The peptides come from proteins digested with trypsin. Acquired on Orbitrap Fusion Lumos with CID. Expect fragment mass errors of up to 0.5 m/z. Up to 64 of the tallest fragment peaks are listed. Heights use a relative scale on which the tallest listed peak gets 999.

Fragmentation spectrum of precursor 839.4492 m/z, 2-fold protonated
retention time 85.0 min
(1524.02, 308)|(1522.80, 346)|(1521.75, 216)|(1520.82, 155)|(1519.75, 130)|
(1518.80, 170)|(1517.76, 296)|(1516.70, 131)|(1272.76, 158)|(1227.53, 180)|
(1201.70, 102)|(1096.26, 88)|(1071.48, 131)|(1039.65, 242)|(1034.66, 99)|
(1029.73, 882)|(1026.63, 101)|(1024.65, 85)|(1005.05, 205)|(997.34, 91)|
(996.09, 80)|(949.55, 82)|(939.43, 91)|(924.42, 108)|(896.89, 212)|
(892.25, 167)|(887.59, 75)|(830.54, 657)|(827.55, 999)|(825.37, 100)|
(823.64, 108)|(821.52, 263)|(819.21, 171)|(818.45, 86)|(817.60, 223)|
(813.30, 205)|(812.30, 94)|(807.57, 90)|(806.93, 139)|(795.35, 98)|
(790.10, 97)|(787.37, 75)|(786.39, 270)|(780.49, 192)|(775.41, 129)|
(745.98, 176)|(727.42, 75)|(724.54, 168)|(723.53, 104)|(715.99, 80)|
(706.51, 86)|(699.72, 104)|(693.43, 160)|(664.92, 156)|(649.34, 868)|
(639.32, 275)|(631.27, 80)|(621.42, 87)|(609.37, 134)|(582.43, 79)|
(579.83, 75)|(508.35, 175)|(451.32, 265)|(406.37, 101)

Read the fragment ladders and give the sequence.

The precursor at m/z 839.4492 with charge 2+ has a neutral mass of 1676.884 Da.

y ions: C-terminus first, starting mass water plus a proton (19.018):
y1 451.32: +432.30 = K(+304.21)
y2 582.43: +131.11 = M
y3 639.32: +56.89 = G
y4 786.39: +147.07 = F
y6 1029.73: +243.34 = a gap, perhaps D + Q, or E + N, or G + W, or R + S
y8 1201.70: +171.97 = a gap, perhaps A + T, or D + G
y9 1272.76: +71.06 = A
Spacing between the final y ion and MH+: 405.13 = T with the terminal +304.21

b ions, from the N-terminus, starting at a proton (1.007):
b1 406.37: +405.36 = T with the terminal +304.21
b ion 649.34: +242.97 = a gap, perhaps D + Q, or E + N, or G + W, or R + S
b ion 1227.53: +578.19 = a stretch that the mass alone does not identify
Final b -> MH+ less water: 432.35 = K(+304.21)

Reading, N- to C-terminus: [+304.2071]-TA[gap 171.97][gap 243.34]FGMK[+304.2071] (unresolved stretches are given as masses).

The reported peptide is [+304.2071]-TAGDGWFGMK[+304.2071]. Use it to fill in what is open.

171.97: GD, 172.048 by calculation
243.34: GW, 243.101 by calculation
Total: 1676.884 Da calculated, 1676.884 Da from the precursor.

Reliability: 99%
Peak labels:
m/z 451.32: y1+
m/z 582.43: y2+
m/z 639.32: y3+
m/z 786.39: y4+
m/z 1029.73: y6+
m/z 1201.70: y8+
m/z 1272.76: y9+
m/z 406.37: b1+
m/z 649.34: b4+
m/z 1227.53: b9+
m/z 631.27: b4-H2O+
m/z 621.42: a4+ or y3-H2O+
m/z 830.54: precursor-H2O++
m/z 787.37: y4+ isotope